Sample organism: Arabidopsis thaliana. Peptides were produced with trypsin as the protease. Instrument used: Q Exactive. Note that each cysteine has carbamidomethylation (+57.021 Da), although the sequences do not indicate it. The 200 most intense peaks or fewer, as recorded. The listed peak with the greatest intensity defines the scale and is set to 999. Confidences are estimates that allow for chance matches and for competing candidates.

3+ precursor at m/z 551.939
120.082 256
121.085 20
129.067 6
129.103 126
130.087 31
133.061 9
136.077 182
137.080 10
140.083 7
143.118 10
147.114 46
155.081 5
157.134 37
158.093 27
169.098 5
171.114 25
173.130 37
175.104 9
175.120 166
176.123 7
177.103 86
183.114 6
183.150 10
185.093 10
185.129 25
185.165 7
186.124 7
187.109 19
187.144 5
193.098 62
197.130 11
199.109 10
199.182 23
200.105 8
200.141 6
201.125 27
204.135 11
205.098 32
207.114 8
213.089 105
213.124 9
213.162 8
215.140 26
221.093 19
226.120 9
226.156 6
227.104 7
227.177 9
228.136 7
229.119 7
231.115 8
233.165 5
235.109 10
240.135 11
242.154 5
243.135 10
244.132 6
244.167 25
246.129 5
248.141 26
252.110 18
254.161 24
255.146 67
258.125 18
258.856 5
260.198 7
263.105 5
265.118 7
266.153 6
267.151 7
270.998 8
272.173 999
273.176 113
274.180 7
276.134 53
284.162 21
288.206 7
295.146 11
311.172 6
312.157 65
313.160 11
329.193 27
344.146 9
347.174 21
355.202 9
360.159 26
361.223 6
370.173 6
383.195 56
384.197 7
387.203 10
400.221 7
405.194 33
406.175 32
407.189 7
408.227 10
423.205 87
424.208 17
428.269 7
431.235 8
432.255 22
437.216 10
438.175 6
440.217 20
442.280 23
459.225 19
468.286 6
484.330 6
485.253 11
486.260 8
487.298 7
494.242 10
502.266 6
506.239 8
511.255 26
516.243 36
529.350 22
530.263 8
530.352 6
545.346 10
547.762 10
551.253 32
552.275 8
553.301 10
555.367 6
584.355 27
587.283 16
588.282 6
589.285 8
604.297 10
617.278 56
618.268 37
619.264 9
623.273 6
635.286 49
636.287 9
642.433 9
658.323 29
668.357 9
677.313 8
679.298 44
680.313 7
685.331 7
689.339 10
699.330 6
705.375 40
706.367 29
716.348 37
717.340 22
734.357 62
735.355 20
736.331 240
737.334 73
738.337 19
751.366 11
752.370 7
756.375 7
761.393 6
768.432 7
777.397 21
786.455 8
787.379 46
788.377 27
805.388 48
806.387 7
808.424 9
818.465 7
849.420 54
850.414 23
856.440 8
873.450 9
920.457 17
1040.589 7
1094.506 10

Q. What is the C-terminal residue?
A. Arginine, symbol R.

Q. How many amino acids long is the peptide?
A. Peptide length = 14 residues.

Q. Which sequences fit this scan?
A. {"QFFPDVAIGYEDPR": "confident"}

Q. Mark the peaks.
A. y(1)+ 175.120, y(2)+ 272.173, y(3)+ 387.203, y(4)+ 516.243, y(5)+ 679.298, y(6)+ 736.331, y(7)+ 849.420, y(8)+ 920.457, b(2)+ 276.134, b(3)+ 423.205, b(5)+ 635.286, b(6)+ 734.357, b(7)+ 805.388, y(1)-NH3+ 158.093, y(2)-H2O+ 254.161, y(2)-NH3+ 255.146, y(3)-NH3+ 370.173, y(6)-NH3++ 360.159, b(2)-H2O+ 258.125, b(3)-H2O+ 405.194, b(3)-NH3+ 406.175, b(5)-H2O+ 617.278, b(5)-NH3+ 618.268, b(6)-H2O+ 716.348, b(6)-NH3+ 717.340, b(7)-H2O+ 787.379, a(2)+ 248.141, a(7)+ 777.397, VA-CO internal 143.118, AI-CO internal 157.134, VA internal 171.114, PD-CO internal 185.093, AI internal 185.129, GY-CO internal 193.098, PD internal 213.089, GY internal 221.093, FF-CO internal 267.151, FF internal 295.146, PDV internal 312.157, PDVA internal 383.195, FPDV internal 459.225, PDVAIG internal 553.301, imm. F 120.082, imm. Y 136.077, imm. F isotope 121.085, imm. Y isotope 137.080, y(1)+ isotope 176.123, y(2)+ isotope 273.176, y(2)+ 2nd isotope 274.180, PDV internal isotope 313.160, PDVA internal isotope 384.197, b(3)+ isotope 424.208, b(5)+ isotope 636.287, b(6)+ isotope 735.355, y(6)+ isotope 737.334, y(6)+ 2nd isotope 738.337, b(7)-H2O+ isotope 788.377, b(7)+ isotope 806.387

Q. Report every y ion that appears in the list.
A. y1, y2, y3, y4, y5, y6, y7 and y8.

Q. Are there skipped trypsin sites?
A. It has none.